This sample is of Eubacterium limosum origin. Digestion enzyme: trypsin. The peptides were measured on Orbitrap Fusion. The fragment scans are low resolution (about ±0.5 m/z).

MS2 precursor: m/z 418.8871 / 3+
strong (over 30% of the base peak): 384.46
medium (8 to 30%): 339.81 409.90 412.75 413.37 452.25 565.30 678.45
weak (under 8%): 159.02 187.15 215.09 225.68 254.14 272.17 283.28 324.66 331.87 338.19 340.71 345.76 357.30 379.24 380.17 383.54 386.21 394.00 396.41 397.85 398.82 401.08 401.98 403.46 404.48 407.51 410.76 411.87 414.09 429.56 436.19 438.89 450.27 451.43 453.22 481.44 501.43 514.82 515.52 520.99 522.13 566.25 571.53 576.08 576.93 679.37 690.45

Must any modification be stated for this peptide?
No, there is none to report.

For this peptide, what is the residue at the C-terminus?
R, arginine.

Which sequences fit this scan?
LTKEAFDAGFR
Match confidence: 99%

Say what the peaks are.
379.24 y3 | 450.27 y4 | 565.30 y5 | 520.99 y9 2+ | 571.53 y10 2+ | 272.17 b5 2+ | 403.46 b7 2+ | 380.17 y3 iso1 | 566.25 y5 iso1